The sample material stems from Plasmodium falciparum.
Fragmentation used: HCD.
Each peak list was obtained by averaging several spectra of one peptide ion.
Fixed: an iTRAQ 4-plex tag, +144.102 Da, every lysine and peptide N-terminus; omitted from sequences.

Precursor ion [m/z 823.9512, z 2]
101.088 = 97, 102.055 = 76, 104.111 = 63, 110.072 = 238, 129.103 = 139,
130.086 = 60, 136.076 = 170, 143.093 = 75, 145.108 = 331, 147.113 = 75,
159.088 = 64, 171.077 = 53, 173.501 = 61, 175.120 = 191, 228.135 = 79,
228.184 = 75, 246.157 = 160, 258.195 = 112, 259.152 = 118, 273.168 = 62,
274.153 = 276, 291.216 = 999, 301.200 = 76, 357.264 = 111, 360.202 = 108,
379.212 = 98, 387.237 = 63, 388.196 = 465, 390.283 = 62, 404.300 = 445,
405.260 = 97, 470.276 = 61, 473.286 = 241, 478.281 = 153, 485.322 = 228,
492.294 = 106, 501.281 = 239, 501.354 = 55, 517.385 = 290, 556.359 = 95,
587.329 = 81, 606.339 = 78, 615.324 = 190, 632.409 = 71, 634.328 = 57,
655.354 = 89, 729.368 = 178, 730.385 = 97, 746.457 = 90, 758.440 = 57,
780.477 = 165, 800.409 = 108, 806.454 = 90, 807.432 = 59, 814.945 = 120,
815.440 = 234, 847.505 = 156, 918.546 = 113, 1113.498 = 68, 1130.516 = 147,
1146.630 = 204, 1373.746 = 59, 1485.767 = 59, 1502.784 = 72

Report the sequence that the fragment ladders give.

The precursor sits at m/z 823.9512 with charge 2+, so the neutral mass is 1645.888 Da.

The y-ion series, read from the C-terminus, with a start of 19.018 (water plus a proton):
y1 291.216: +272.198 = K(+144.10)
y2 404.300: +113.084 = L/I
y3 517.385: +113.085 = L/I
y4 632.409: +115.024 = D
y5 746.457: +114.048 = N
y6 847.505: +101.048 = T
y7 918.546: +71.041 = A
y9 1146.630: +228.084 = maybe M + P, or N + N; order not shown
y11 1373.746: +227.116 = maybe L/I + N, or Q + V; order not shown
Step from the last y ion to MH+: 273.15 = E with the terminal +144.10

b-ion series, N-terminus onward, starting at 1.007 (a proton):
b1 274.153: +273.146 = E with the terminal +144.10
b2 388.196: +114.043 = N
b3 501.281: +113.085 = L/I
b4 615.324: +114.043 = N
b5 729.368: +114.044 = N
b6 800.409: +71.041 = A
b? 1130.516: +330.107 = a gap (residues unknown)
Subtracting water and the last b ion from MH+: 498.37 = a gap (residues unknown)

Spectrum assigned to ENINNATNDIIK (calc. 1645.888 Da). The steps do not tell L from I, so the letters chosen there are not shown by the ladders.

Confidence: 0.99
Identified fragments:
- y1, 291.216
- y2, 404.300
- y3, 517.385
- y4, 632.409
- y5, 746.457
- y6, 847.505
- y7, 918.546
- y9, 1146.630
- y11, 1373.746
- b1, 274.153
- b2, 388.196
- b3, 501.281
- b4, 615.324
- b5, 729.368
- b6, 800.409
- b9, 1130.516
- b9-NH3, 1113.498
- a1, 246.157
- a2, 360.202
- a3, 473.286
- a4, 587.329
- parent-H2O++, 814.945
- parent-NH3++, 815.440
- internal NI, 228.135
- E immonium, 102.055
- cleaved tag, 145.108